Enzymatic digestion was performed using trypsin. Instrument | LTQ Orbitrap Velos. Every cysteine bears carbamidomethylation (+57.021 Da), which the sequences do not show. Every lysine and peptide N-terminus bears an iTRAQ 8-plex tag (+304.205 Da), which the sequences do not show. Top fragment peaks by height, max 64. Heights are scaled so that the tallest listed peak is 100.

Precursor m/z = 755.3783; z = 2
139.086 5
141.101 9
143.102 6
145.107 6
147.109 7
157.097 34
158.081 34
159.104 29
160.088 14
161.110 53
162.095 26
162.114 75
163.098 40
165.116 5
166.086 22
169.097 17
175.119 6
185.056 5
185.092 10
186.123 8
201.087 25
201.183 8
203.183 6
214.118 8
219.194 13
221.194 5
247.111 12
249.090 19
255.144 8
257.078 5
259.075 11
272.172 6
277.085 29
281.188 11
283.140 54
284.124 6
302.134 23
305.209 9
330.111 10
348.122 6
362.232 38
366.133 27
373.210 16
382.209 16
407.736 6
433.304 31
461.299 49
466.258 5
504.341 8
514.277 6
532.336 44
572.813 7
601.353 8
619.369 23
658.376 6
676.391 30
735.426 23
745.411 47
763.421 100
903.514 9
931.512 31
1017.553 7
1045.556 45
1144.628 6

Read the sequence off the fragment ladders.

Precursor record: m/z 755.3783 | charge 2+ | neutral mass 1508.742 Da.

b series | from N-terminus | start H+ (1.007):
b1 362.232: +361.225 = G with the terminal +304.21
b2 461.299: +99.067 = V
b3 532.336: +71.037 = A
b4 619.369: +87.033 = S
b5 676.391: +57.022 = G
b6 763.421: +87.030 = S
b8 931.512: +168.091 = possibly A + P (order not shown)
b9 1045.556: +114.044 = N
b10 1144.628: +99.072 = V
Delta mass, final b ion to full peptide (MH+ minus water): 347.11 = a gap (residues unknown)

Result: GVASGS<168.091>NV<347.11>, incomplete where a mass is shown.

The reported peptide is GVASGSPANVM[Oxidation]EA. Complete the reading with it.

168.091 = PA (calculated 168.090)
347.11 = M[Oxidation]EA (calculated 347.115)
Peptide mass: 1508.745 Da (calculated).

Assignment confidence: 99%
Ion assignments: 366.133 = y3; 362.232 = b1; 461.299 = b2; 532.336 = b3; 619.369 = b4; 676.391 = b5; 763.421 = b6; 931.512 = b8; 1045.556 = b9; 1144.628 = b10; 201.087 = y2-H2O; 302.134 = y3-CH4SO; 348.122 = y3-H2O; 601.353 = b4-H2O; 658.376 = b5-H2O; 745.411 = b6-H2O; 433.304 = a2; 504.341 = a3; 735.426 = a6; 903.514 = a8; 1017.553 = a9; 141.101 = internal PA-CO; 157.097 = internal SP-CO; 169.097 = internal PA; 185.092 = internal SP; 186.123 = internal NV-CO; 214.118 = internal NV; 247.111 = internal VM[Oxidation]; 249.090 = internal M[Oxidation]E-CO; 259.075 = internal M[Oxidation]E-H2O; 277.085 = internal M[Oxidation]E; 283.140 = internal PAN; 382.209 = internal PANV; 305.209 = whole tag